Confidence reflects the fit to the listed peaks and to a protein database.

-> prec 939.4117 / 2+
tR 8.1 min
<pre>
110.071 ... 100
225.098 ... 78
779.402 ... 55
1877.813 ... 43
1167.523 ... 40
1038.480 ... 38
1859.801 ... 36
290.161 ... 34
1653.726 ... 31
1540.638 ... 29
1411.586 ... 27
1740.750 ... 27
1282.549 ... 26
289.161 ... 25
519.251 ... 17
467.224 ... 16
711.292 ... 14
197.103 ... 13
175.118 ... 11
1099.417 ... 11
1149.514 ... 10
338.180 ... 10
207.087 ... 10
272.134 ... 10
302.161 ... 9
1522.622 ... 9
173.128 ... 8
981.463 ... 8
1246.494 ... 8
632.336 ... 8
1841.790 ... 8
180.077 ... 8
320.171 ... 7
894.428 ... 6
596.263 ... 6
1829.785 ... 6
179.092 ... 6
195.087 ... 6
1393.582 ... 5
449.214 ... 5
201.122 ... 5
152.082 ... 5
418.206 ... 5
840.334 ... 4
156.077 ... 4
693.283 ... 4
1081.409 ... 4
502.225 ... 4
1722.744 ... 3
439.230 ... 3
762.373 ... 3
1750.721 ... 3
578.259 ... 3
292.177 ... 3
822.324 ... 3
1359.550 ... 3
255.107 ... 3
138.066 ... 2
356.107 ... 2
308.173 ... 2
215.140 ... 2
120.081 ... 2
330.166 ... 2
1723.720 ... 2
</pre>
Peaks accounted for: y1+ at 175.12, y2+ at 289.16, y3+ at 418.21, y4+ at 519.25, y5+ at 632.34, y6+ at 779.40, y7+ at 894.43, y8+ at 981.46, y9+ at 1038.48, y10+ at 1167.52, y11+ at 1282.55, y12+ at 1411.59, y13+ at 1540.64, y14+ at 1653.73, y15+ at 1740.75, b2+ at 225.10, b3+ at 338.18, b4+ at 467.22, b5+ at 596.26, b6+ at 711.29, b7+ at 840.33, b10+ at 1099.42, b11+ at 1246.49, b12+ at 1359.55, y2-NH3+ at 272.13, y4-NH3+ at 502.23, y6-NH3+ at 762.37, y10-H2O+ at 1149.51, y12-H2O+ at 1393.58, y13-H2O+ at 1522.62, y15-H2O+ at 1722.74, y15-NH3+ at 1723.72, b2-H2O+ at 207.09, b3-H2O+ at 320.17, b4-H2O+ at 449.21, b5-H2O+ at 578.26, b6-H2O+ at 693.28, b7-H2O+ at 822.32, b10-H2O+ at 1081.41, a2+ at 197.10, a4+ at 439.23, precursor+ at 1877.81, internal SL-CO at 173.13, internal SL at 201.12, internal IT at 215.14, internal SLE at 330.17, immonium H at 110.07, immonium F at 120.08
Assignment: HSLEEDEGSDFITENR
ID confidence: 99%
PTMs: none
Elemental formula: C77H116N22O33
Monoisotopic mass: 1876.8075 Da
Error: +0.7 ppm
Intensity explained: 85%
Bond coverage: 15 of 15
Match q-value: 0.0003
Order not shown by the fragments: none

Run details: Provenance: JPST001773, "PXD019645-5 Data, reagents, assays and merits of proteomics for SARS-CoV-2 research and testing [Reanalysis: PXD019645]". Proteolysis was carried out with trypsin. Instrument: Orbitrap Fusion Lumos.